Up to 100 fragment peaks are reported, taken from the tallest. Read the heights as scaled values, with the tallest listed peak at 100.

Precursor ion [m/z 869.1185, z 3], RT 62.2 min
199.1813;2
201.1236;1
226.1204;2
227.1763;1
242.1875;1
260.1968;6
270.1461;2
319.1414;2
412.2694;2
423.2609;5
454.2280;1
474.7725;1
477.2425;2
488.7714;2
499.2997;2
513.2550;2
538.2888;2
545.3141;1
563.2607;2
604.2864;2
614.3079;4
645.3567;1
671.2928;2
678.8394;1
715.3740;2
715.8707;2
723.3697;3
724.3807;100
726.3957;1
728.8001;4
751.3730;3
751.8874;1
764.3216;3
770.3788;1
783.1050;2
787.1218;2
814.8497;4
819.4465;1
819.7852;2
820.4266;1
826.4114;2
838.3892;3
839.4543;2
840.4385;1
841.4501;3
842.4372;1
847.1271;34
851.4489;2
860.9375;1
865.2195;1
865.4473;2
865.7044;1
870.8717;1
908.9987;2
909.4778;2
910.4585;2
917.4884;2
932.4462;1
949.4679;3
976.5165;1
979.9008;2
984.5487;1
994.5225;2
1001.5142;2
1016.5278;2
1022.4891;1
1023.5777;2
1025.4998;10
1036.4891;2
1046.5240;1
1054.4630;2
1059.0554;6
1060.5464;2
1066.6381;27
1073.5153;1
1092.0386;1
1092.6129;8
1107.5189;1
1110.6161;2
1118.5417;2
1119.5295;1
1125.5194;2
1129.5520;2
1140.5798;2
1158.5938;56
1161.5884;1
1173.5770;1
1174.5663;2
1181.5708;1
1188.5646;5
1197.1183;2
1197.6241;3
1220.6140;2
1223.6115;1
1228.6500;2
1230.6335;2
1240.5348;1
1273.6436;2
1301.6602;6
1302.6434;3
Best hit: IIVNDRQLAC[Dioxidation]ARIASPEGQDYLK
Match probability: 55%
Measured neutral mass: 2604.334 Da
Annotation: a(2) 199.1813; b(2) 227.1763; y(2)-H2O 242.1875; y(2) 260.1968; internal ARIA 412.2694; y(3) 423.2609; y(4) 538.2888; y(13)-H2O++ 715.3740; y(13)-NH3++ 715.8707; y(6) 723.3697; y(13)++ 724.3807; b(15)-NH3++ 820.4266; y(8)-NH3 932.4462; y(8) 949.4679; b(9) 1023.5777; y(9) 1036.4891; b(20)++ 1092.0386; y(10) 1107.5189; b(10)-H2O 1140.5798; b(10) 1158.5938; b(21)++ 1173.5770; y(21)-NH3++ 1181.5708; y(11) 1220.6140

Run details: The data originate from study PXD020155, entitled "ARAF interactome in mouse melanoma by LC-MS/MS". This one is from Mus musculus. Sample details: strain: NRAS-mutated mouse melanoma cells; material: cultured melanoma cells; medium: HAM F-12 with 10% fetal bovine serum; extract: anti-ARAF immunoprecipitation, on-bead tryptic digest. Proteolysis: trypsin. Mass spectrometer: Q Exactive HF-X. Fragmentation method: HCD.